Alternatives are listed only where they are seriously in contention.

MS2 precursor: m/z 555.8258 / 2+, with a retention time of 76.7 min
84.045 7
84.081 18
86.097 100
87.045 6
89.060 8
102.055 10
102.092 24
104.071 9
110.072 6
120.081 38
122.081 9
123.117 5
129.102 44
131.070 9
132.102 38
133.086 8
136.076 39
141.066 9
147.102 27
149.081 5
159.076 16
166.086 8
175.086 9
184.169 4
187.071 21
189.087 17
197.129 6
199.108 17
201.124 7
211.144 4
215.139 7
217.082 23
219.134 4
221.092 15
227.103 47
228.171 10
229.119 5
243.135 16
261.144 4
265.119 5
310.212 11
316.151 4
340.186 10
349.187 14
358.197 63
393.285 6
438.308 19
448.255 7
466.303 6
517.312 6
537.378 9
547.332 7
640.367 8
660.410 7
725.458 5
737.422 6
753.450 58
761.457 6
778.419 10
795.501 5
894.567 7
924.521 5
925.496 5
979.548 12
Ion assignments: 132.102 (y(1)), 261.144 (y(2)), 358.197 (y(3)), 795.501 (y(7)), 894.567 (y(8)), 217.082 (b(2)), 316.151 (b(3)), 640.367 (b(6)), 753.450 (b(7)), 979.548 (b(9)), 243.135 (y(2)-H2O), 340.186 (y(3)-H2O), 189.087 (a(2)), 725.458 (a(7)), 310.212 (PVL internal), 438.308 (KPVL internal), 84.045 (imm(E-H2O)), 84.081 (imm(K-NH3)), 86.097 (imm(L/I)), 102.055 (imm(E))
Proposed sequence: SEVKPVLPEL (very high, 99%)
Molecular formula: C51H87N11O16
Calculated mass: 1109.6332 Da
Precursor error: +3.4 ppm
Matched intensity: 46%
Residues whose order the peaks leave open: S1-E2, K4-V6

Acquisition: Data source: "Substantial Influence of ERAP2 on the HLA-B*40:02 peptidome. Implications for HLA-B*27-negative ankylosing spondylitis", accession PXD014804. Sample organism: Homo sapiens. Sample details: strain: HMy2.C1R transfected with HLA-B*40:02; material: B lymphoblastoid cells; extract: HLA class I-bound peptides (W6/32 immunoaffinity, acid elution). Protease digestion: not performed. Mass spectrometer Q Exactive, fragmentation HCD.